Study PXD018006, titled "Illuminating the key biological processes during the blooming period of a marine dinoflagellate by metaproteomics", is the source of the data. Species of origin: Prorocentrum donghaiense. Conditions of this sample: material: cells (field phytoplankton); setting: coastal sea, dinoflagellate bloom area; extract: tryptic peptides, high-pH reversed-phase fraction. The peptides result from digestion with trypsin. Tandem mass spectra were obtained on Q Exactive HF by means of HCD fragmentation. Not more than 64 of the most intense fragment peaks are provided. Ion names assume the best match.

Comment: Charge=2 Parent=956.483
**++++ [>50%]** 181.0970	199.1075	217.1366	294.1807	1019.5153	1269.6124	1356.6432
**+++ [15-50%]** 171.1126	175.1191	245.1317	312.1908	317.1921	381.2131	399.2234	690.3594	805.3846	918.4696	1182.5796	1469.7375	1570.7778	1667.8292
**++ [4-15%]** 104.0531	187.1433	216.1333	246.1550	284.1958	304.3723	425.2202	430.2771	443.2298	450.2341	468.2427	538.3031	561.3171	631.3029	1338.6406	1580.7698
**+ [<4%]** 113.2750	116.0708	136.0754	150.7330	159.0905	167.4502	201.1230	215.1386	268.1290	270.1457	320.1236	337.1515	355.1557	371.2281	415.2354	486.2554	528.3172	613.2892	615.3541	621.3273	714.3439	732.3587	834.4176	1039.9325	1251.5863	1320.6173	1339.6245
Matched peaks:
  175.1191 y(1) +R
  246.1550 y(2) +A
  317.1921 y(3) +A
  430.2771 y(4) +L
  561.3171 y(5) +M
  690.3594 y(6) +E
  805.3846 y(7) +D
  918.4696 y(8) +L
  1019.5153 y(9) +T
  1182.5796 y(10) +Y
  1269.6124 y(11) +S
  1356.6432 y(12) +S
  1469.7375 y(13) +L
  1570.7778 y(14) +T
  1667.8292 y(15) +P
  834.4176 y(15)^2+
  245.1317 b(2) +ML
  443.2298 b(4) +PT
  1338.6406 y(12)-H2O
  1339.6245 y(12)-NH3
  425.2202 b(4)-H2O
  538.3031 b(5)-H2O
  217.1366 a(2)
  415.2354 a(4)
  171.1126 internal PT-CO
  181.0970 internal PT-H2O
  187.1433 internal TL-CO
  199.1075 internal PT
  201.1230 internal LS
  215.1386 internal TL
  294.1807 internal LPT-H2O
  312.1908 internal LPT
  399.2234 internal PTLS
  486.2554 internal PTLSS
  104.0531 imm M
  136.0754 imm Y
Candidate: MLPTLSSYTLDEMLAAR, confident
Modifications: none | Monoisotopic mass: 1910.9482 Da | Backbone bonds with an ion: 15 of 16 | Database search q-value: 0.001 | Residues the ladder does not order: M1-L2